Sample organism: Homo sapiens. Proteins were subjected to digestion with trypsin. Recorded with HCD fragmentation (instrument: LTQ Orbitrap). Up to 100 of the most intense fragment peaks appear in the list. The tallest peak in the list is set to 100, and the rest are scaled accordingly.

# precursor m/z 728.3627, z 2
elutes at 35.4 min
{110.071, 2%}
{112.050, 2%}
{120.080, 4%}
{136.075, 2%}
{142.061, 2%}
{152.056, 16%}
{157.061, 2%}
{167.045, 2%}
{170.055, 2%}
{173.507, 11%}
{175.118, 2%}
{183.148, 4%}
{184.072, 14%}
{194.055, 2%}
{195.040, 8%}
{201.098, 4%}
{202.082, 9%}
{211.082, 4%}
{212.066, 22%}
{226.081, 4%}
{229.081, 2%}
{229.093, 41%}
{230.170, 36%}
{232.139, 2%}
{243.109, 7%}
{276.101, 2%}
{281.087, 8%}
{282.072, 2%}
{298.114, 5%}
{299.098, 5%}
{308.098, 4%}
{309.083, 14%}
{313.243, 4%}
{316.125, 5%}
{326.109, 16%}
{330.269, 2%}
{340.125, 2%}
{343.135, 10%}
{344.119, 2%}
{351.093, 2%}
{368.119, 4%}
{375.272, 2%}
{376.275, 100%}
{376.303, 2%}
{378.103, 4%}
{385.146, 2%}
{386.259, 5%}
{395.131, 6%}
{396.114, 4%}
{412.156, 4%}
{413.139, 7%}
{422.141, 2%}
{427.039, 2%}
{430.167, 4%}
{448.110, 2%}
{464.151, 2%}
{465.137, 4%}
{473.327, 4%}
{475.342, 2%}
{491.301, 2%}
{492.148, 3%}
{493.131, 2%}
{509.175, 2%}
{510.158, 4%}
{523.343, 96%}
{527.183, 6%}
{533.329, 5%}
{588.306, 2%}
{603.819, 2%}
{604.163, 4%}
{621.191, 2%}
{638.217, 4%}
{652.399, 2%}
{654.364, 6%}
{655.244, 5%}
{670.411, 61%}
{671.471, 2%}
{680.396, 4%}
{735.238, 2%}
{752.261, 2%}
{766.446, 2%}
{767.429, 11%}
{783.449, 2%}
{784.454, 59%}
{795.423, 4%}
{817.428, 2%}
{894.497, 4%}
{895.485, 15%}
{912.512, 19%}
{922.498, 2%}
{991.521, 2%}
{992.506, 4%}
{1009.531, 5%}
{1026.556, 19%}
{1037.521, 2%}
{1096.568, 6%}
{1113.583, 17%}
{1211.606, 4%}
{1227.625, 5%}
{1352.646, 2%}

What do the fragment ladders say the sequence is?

The precursor ion at m/z 728.3627 carries charge 2+, so its neutral mass is 1454.711 Da.

y ladder, read from the C-terminal end, beginning with water plus a proton (19.018):
y1 376.275: +357.257 = K(+229.16)
y2 523.343: +147.068 = F
y3 670.411: +147.068 = F
y4 784.454: +114.043 = N
y5 912.512: +128.058 = Q
y6 1026.556: +114.044 = N
y7 1113.583: +87.027 = S
y8 1227.625: +114.042 = N
Mass difference, last y ion to MH+: 228.09 = a gap, perhaps D + L/I, or E + V, or M + P, or N + N

In the b series, reading runs from the N-terminus and begins at a proton (1.007):
b2 229.093: +228.086 = a gap, perhaps M + P, or N + N
b3 343.135: +114.042 = N
b4 430.167: +87.032 = S

The steps fix [gap 228.086]NSNQNFFK[TMT6plex], where a mass stands for residues that they leave open.

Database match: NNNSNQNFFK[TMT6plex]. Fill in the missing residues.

The gap of 228.086 is NN, calculated 228.086.
The whole peptide comes to 1454.711 Da, against 1454.711 measured.

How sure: almost certain, 99%
Annotated peaks:
376.275	y1
523.343	y2
670.411	y3
784.454	y4
912.512	y5
1026.556	y6
1113.583	y7
1227.625	y8
229.093	b2
343.135	b3
430.167	b4
652.399	y3-H2O
766.446	y4-H2O
767.429	y4-NH3
895.485	y5-NH3
1009.531	y6-NH3
1096.568	y7-NH3
211.082	b2-H2O
212.066	b2-NH3
326.109	b3-NH3
412.156	b4-H2O
413.139	b4-NH3
527.183	b5-NH3
655.244	b6-NH3
201.098	a2
184.072	NS-H2O internal
202.082	NS internal
243.109	NQ internal
298.114	NNS-H2O internal
316.125	NNS internal
120.080	imm(F)
230.170	tag ion